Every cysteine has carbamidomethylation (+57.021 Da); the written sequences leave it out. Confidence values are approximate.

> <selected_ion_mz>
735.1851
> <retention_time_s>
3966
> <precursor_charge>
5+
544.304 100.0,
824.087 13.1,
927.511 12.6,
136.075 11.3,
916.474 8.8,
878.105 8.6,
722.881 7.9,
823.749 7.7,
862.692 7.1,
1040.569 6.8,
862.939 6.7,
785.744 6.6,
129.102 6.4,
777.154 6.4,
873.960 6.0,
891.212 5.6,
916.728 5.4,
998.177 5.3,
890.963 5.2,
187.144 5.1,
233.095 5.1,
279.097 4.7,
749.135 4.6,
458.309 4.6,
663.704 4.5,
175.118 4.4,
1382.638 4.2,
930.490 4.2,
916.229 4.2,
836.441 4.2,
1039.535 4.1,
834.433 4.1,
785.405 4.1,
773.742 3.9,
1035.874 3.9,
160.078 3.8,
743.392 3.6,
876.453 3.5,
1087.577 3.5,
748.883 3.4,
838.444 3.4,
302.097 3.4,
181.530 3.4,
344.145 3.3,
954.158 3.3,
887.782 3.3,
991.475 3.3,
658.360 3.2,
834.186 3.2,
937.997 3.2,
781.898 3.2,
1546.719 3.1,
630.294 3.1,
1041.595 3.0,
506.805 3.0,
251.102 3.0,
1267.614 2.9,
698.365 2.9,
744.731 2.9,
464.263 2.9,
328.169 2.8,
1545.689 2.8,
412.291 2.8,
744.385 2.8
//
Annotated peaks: 175.118 = y1, 458.309 = y4, 544.304 = y9++, 658.360 = y11++, 722.881 = y12++, 836.441 = y14++, 1039.535 = y17++, 785.405 = y19+++, 823.749 = y20+++, 878.105 = y21+++, 412.291 = b4, 927.511 = b9, 464.263 = b9++, 743.392 = b19+++, 824.087 = b21+++, 1087.577 = y18-NH3++, 251.102 = int. YD-CO, 279.097 = int. YD, 630.294 = int. PRFND, 136.075 = imm(Y), 785.744 = y19+++ 13C
What it could be: {"IAKVLGTEDLYDYIDKYNIELDPRFNDILGR": "99%"}
Mods: none
Molecular formula: C167H259N41O52
Precursor mass error: +0.2 ppm
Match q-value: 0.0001
Protein: Casein kinase II subunit alpha (CSNK2A1, P68400)
Residues: 245-275
Organism: Homo sapiens
Measured neutral mass: 3670.889 Da

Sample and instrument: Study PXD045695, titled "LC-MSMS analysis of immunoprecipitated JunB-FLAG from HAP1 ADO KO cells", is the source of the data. This one is from Homo sapiens. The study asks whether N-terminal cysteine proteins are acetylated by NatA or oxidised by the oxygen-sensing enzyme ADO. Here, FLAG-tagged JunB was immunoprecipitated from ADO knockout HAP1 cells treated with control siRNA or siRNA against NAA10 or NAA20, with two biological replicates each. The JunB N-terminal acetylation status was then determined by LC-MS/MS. Recorded for this sample: strain: HAP1; material: cells; genotype: ADO knockout, transfected with JUNB-FLAG plasmid; health: chronic myelogenous leukemia derived cell line; treatment: non-targeting control siRNA; dose: 25 nM siRNA; medium: IMDM; extract: JUNB-FLAG immunoprecipitation (Flag-Trap), Arg-C digest. Spectra were acquired by HCD fragmentation; the instrument was Orbitrap Eclipse.